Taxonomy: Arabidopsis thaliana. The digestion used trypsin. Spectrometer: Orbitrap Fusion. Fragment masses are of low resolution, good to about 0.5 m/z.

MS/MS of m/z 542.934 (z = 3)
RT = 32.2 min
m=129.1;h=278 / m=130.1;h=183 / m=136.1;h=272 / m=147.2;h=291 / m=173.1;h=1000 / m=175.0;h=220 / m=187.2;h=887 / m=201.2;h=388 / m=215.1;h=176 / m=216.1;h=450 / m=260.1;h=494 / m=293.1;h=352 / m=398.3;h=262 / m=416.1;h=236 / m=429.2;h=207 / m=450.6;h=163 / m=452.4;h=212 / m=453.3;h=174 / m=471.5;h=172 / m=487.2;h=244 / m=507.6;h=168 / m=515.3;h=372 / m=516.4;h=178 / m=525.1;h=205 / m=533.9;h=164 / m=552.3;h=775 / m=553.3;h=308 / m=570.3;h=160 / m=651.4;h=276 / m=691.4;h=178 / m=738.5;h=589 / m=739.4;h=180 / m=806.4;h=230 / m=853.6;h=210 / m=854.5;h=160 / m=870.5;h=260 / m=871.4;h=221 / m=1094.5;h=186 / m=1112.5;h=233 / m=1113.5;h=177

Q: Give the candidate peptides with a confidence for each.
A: {"TVTNVGDSDSVYEIK": "almost certain"}

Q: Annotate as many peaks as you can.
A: 147.2 is y1; 260.1 is y2; 552.3 is y4; 651.4 is y5; 738.5 is y6; 853.6 is y7; 1112.5 is y10; 201.2 is b2; 416.1 is b4; 515.3 is b5; 129.1 is y1-H2O; 398.3 is b4-H2O; 173.1 is a2; 136.1 is imm. Y; 553.3 is y4 iso1; 739.4 is y6 iso1; 1113.5 is y10 iso1

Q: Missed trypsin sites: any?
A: The peptide contains none.

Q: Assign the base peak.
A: The signal at m/z 173.1 corresponds to a2, namely the first 2 residues (TV), charge 1+, minus CO.